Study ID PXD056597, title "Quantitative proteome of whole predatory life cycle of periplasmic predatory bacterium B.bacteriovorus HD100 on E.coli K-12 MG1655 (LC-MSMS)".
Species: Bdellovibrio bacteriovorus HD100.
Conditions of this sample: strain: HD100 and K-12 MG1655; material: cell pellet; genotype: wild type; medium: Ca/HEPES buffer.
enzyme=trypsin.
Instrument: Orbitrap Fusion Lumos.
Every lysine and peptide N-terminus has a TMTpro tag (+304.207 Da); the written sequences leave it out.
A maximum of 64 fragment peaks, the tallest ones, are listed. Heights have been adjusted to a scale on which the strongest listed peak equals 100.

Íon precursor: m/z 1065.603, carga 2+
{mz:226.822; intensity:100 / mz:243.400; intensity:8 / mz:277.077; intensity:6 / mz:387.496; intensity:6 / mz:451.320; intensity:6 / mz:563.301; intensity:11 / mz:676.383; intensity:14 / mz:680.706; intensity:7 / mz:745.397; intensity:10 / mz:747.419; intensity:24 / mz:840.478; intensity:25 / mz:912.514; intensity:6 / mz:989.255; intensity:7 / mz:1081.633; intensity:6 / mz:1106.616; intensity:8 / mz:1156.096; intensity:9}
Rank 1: EEIAPVYLAPEYK
Confidence: 0.99
Other possibilities: n/a
Chemical formula: C88[13C]14H158N16[15N]4O28
Theoretical neutral mass: 2129.1906 Da
Matched intensity: 35%
Bonds covered: 6 of 12
Taxon: Bdellovibrio bacteriovorus
Marked peaks:
451.320: y1
563.301: b2
676.383: b3
747.419: b4
840.478: y4
1106.616: b7